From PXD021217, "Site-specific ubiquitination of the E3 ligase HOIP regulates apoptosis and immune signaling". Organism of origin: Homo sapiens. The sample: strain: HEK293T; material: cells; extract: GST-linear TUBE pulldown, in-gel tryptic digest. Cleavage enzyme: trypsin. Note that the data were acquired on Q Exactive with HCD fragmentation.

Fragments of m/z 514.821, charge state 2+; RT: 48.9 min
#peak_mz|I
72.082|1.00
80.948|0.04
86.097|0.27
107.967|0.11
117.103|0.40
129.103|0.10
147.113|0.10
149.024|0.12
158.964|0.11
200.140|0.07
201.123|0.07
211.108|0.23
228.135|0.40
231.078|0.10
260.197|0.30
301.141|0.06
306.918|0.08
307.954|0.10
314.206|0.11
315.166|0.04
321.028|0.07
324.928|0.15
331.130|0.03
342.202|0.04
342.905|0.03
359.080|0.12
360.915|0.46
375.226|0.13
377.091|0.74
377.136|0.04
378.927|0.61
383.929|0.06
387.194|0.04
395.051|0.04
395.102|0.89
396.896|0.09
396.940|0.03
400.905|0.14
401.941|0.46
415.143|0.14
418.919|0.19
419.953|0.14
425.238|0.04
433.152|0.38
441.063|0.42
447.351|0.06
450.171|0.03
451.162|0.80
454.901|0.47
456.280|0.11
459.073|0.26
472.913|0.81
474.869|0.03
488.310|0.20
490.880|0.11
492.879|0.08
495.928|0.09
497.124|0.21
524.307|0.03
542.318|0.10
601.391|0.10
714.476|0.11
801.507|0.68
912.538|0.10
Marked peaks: 147.113 is y1; 260.197 is y2; 375.226 is y3; 488.310 is y4; 601.391 is y5; 714.476 is y6; 801.507 is y7; 228.135 is b2; 315.166 is b3; 129.103 is y1-H2O; 912.538 is y8-NH3; 456.280 is y8-H2O++; 211.108 is b2-NH3; 524.307 is b5-NH3; 200.140 is a2; 314.206 is internal SLI; 342.202 is internal ILD; 72.082 is immonium V; 86.097 is immonium L/I
First choice: VQSLILDLK
Confidence: 0.99
Competing matches: none close
Modifications: none
Elemental formula: C47H85N11O14
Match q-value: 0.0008
Source protein: E3 ubiquitin-protein ligase UBR2 (UBR2, Q8IWV8)
Location: 474-482
Taxon: Homo sapiens
Measured neutral mass: 1027.627 Da
Residues the ladder does not order: V1-Q2